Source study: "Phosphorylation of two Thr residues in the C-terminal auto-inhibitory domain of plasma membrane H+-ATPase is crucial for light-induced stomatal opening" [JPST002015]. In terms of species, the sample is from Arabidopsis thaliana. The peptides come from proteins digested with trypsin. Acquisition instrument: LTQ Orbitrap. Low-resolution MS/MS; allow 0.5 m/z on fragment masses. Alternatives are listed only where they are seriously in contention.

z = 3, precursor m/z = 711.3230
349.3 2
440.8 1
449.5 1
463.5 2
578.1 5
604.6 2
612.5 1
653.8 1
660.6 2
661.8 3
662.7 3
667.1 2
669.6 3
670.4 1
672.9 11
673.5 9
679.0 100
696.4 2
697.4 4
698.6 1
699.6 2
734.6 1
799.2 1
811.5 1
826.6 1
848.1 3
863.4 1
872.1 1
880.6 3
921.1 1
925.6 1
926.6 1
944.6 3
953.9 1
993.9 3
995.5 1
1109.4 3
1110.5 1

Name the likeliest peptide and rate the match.
RKPISDEVNDS(ph)DEEYKK 99%

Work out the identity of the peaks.
696.4 is y5; 697.4 is b6; 463.5 is b8 2+ +EV; 578.1 is b10 2+ +ND; 848.1 is b14 2+; 995.5 is y8-H3PO4; 1109.4 is y9-H3PO4; 944.6 is b16-H3PO4 2+; 679.0 is prec-H3PO4 3+; 698.6 is b6 M+1; 1110.5 is y9-H3PO4 M+1

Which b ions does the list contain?
b6, b8, b10 and b14.